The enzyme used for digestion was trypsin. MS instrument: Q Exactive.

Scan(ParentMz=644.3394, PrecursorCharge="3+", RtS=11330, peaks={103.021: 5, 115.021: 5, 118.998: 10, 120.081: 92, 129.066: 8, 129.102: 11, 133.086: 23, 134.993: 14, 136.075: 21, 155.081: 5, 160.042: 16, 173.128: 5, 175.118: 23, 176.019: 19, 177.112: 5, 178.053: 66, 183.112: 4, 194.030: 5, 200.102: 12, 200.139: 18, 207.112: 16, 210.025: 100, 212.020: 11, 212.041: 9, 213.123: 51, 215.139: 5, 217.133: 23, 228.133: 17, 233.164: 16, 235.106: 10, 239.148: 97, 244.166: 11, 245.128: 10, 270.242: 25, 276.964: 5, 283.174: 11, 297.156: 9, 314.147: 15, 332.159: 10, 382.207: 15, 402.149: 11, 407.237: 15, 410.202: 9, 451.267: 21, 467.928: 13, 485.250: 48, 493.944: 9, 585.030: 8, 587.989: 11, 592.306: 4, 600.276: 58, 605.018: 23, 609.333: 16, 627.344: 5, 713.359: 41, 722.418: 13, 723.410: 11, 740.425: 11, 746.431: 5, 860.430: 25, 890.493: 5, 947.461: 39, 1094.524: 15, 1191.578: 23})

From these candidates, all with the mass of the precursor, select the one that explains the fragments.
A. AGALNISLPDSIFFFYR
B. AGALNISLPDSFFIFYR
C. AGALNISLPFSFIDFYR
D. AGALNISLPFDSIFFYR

Option: C; peptide: AGALNISLPFSFIDFYR. b and y ions matched to peaks: 8 for A, 8 for B, 12 for C and 9 for D.

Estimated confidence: firm
Peak annotations: imm F at 120.081, y4 at 600.276, y3 at 485.250, y5 at 713.359, y7 at 947.461, y6 at 860.430, y9 at 1191.578, y1 at 175.118, imm Y at 136.075, b7-H2O at 609.333, int. PFS-H2O at 314.147, y8 at 1094.524, b8-H2O at 722.418, b3 at 200.102, b8 at 740.425, int. PFS at 332.159, b5-NH3 at 410.202, b2 at 129.066, b7 at 627.344